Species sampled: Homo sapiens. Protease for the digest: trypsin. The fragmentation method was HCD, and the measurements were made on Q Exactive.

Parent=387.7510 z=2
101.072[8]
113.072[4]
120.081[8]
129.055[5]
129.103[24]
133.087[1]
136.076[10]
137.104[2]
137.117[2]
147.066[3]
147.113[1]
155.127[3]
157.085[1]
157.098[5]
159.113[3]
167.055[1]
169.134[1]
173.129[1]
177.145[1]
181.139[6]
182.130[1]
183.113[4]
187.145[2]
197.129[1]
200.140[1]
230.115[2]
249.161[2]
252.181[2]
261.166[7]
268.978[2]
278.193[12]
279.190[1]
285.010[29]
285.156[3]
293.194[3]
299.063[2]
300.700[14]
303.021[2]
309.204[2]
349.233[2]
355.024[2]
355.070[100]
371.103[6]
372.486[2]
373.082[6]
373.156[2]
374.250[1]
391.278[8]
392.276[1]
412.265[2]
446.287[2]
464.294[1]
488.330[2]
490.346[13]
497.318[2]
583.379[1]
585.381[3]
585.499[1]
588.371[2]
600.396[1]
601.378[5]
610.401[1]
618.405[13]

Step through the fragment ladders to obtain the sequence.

Converting the precursor at m/z 387.7510 (2+) to neutral mass gives 773.487 Da.

y series, read from the C-terminus, starting from water plus a proton (19.018):
y1 181.139: +162.121 = R(+6.02)
y2 278.193: +97.054 = P
y3 391.278: +113.085 = L/I
y4 490.346: +99.068 = V
y5 618.405: +128.059 = Q
From the end of the y ladder to the whole peptide (MH+): 156.09 = perhaps R, or G + V (order unknown)

b series | from N-terminus | start H+ (1.007):
b? 157.098: +156.091 = perhaps R, or G + V (order unknown)
b? 285.156: +128.058 = Q

Reading, N- to C-terminus: [gap 156.091]QVLPR[+6.0201] (unresolved stretches are given as masses). Any L could be I.

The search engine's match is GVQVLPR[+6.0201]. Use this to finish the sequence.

GV accounts for the 156.091 gap (calc. 156.090).
Calculated mass 773.486 Da; observed 773.487 Da.

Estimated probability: 99%
Interpreted peaks:
101.072: Q immonium
129.103: a2+
157.098: b2+
181.139: y1+
261.166: y2-NH3+
278.193: y2+
285.156: b3+
374.250: y3-NH3+
391.278: y3+
490.346: y4+
601.378: y5-NH3+
618.405: y5+